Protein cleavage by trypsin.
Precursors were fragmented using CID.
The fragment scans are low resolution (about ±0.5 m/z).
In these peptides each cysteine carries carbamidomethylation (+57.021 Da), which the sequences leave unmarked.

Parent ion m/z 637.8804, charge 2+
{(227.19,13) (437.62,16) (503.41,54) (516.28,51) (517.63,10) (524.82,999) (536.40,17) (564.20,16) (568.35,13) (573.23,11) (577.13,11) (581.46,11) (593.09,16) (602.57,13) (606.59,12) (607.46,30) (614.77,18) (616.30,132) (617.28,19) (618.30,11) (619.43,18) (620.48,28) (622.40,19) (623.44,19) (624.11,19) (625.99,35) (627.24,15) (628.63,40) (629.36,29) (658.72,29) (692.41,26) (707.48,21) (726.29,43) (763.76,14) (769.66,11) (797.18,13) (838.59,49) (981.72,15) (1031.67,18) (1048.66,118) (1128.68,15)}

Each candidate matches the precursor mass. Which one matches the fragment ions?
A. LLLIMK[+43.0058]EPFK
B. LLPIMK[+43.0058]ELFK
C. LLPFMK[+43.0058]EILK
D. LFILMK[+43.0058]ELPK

B - LLPIMK[+43.0058]ELFK. Matched b and y fragment ions: 6 for A, 11 for B, 6 for C and 5 for D.

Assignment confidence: very likely, 90%
Peaks accounted for: 524.82 y8++, 1048.66 y8, 838.59 y6, 707.48 y5